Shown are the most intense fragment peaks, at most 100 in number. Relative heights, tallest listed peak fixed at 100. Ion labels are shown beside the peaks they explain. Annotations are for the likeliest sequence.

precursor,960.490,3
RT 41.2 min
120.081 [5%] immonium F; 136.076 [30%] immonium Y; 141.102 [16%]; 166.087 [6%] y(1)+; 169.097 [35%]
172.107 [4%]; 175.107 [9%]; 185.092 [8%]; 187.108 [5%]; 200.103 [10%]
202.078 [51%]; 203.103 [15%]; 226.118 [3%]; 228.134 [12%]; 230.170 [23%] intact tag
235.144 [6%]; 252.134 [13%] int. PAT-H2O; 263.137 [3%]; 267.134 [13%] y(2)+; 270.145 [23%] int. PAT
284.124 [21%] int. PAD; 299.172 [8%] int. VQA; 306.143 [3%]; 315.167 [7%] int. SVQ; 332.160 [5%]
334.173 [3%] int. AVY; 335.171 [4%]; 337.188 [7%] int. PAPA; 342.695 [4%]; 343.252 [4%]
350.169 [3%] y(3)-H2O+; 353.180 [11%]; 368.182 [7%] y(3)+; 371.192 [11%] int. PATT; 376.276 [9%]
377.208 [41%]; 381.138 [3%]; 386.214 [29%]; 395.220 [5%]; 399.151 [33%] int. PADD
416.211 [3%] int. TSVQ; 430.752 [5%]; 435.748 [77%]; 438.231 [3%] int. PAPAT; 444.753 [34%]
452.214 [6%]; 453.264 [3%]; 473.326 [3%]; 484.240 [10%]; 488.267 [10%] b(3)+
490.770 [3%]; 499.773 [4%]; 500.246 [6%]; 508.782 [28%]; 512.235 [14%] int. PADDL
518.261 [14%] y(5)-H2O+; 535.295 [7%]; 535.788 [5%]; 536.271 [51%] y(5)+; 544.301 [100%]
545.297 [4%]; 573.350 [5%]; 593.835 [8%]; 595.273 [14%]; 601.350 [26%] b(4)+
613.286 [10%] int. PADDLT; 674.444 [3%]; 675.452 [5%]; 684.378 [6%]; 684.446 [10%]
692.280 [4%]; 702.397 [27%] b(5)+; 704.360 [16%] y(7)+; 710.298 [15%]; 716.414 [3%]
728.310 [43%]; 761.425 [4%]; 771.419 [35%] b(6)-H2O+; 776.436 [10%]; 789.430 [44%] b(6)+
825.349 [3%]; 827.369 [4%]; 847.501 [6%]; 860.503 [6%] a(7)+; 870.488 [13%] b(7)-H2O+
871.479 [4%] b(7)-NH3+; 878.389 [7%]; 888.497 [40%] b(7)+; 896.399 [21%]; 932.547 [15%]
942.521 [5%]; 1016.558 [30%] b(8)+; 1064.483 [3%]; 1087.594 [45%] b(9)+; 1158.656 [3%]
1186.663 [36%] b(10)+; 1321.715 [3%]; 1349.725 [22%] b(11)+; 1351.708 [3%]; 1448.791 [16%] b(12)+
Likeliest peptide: (+229.16)-NGSITSVQAVYVPADDLTDPAPATTF
Probability correct: 0.99
Competing matches: none in contention
PTMs: a TMT 6/10/11-plex tag on the N-terminus
Formula: C125[13C]4H200N29[15N]O44
Calculated mass: 2878.4439 Da
Cleavages seen: 15 of 25
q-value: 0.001

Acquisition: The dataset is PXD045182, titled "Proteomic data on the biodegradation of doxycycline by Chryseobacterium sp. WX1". The sample under study is from Chryseobacterium sp. P567. The sample: strain: WX1; material: cells; time: 24 h; medium: doxycycline degradation medium. Proteolytic enzyme: trypsin. How were the spectra acquired? On Orbitrap Exploris 480, using HCD.